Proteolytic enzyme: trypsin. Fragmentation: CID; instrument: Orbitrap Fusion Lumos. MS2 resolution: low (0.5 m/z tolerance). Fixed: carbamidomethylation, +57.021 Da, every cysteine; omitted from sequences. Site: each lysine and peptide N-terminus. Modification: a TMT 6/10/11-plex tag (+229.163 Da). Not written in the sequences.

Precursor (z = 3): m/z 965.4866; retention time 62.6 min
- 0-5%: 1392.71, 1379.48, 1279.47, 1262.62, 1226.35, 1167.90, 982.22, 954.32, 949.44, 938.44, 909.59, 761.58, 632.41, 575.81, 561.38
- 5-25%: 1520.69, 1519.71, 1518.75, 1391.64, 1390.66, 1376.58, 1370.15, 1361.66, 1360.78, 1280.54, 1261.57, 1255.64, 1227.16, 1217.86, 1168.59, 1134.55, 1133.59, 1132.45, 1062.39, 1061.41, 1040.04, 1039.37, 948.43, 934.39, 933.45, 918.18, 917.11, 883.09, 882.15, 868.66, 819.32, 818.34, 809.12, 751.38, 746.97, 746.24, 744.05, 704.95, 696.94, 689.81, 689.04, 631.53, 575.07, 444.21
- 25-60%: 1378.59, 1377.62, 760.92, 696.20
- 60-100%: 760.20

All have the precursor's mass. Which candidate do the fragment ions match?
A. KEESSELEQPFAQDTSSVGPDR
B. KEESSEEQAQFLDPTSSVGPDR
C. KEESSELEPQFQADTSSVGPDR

Option: A; peptide: KEESSELEQPFAQDTSSVGPDR. Matching b and y ions: 22 for A, 10 for B and 17 for C.

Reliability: 99%
Fragment annotation: 444.21 -> y4; 818.34 -> y8; 933.45 -> y9; 1061.41 -> y10; 1132.45 -> y11; 1279.47 -> y12; 1376.58 -> y13; 689.04 -> y13 2+; 938.44 -> y17 2+; 575.07 -> b6 2+; 1390.66 -> b8; 696.20 -> b8 2+; 1518.75 -> b9; 760.20 -> b9 2+; 882.15 -> b11 2+; 1039.37 -> b14 2+; 1226.35 -> b18 2+; 1360.78 -> b21 2+; 631.53 -> b7 2+ or y12-H2O 2+